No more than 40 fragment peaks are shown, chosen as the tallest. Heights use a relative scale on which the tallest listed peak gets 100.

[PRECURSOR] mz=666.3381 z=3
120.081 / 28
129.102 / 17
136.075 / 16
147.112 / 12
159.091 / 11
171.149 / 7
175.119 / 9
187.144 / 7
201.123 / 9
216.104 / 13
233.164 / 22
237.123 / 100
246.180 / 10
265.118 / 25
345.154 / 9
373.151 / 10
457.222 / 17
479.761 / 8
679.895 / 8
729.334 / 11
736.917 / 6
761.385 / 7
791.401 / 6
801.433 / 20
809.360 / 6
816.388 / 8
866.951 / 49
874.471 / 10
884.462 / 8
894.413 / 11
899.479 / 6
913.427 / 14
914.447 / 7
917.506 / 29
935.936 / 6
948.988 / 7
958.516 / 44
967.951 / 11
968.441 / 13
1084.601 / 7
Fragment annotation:
immonium F	120.081
y1-H2O	129.102
immonium Y	136.075
y1	147.112
a2	237.123
y2	246.180
b2	265.118
y13 2+	736.917
y14 2+	801.433
y15 2+	866.951
y8	917.506
Sequence: TYMEDLQAKPEFQAVVK
Assignment confidence: 90%
Calculated monoisotopic mass: 1995.9976 Da; Intensity explained: 50%; Bonds covered: 6 of 16; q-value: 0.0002; Neutral mass: 1995.992 Da; Stretches of unproven order: T1-Y2, D5-K9, P10-V15

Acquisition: Sample species: Scophthalmus maximus. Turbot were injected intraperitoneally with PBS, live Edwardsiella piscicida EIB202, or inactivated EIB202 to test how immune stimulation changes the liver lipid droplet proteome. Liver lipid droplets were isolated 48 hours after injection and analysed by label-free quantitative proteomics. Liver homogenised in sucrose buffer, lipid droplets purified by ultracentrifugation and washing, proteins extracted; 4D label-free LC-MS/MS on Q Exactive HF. Sample details: material: liver lipid droplets; time: 48 hours post-injection; treatment: PBS injection (control). The digesting enzyme was trypsin. Spectra were recorded on Q Exactive HF using HCD fragmentation.